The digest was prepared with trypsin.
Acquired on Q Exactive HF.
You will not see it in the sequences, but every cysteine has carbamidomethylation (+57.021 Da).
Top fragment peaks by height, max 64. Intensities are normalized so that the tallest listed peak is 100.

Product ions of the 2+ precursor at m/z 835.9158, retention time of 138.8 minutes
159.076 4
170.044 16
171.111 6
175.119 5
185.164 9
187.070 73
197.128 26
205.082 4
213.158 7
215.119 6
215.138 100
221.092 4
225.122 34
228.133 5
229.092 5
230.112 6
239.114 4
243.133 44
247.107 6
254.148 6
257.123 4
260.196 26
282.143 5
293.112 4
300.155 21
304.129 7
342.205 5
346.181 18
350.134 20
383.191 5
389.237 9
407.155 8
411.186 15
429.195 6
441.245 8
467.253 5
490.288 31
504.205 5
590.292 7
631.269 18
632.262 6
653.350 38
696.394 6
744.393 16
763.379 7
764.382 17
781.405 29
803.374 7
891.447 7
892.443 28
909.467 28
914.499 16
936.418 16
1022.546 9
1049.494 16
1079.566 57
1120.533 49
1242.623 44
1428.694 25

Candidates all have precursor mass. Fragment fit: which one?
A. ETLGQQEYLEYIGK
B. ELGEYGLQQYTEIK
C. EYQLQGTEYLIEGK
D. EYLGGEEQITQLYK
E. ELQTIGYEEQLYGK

It's B: ELGEYGLQQYTEIK.

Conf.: 0.99
Interpreted peaks: 260.196 [y2]; 389.237 [y3]; 490.288 [y4]; 653.350 [y5]; 781.405 [y6]; 909.467 [y7]; 1022.546 [y8]; 1079.566 [y9]; 1242.623 [y10]; 1428.694 [y12]; 243.133 [b2]; 300.155 [b3]; 429.195 [b4]; 764.382 [y6-NH3]; 891.447 [y7-H2O]; 892.443 [y7-NH3]; 225.122 [b2-H2O]; 282.143 [b3-H2O]; 411.186 [b4-H2O]; 631.269 [b6-H2O]; 215.138 [a2]; 159.076 [int GE-CO]; 171.111 [int LG]; 187.070 [int GE]; 221.092 [int YG]; 257.123 [int QQ]; 293.112 [int EY]; 350.134 [int GEY]; 407.155 [int GEYG]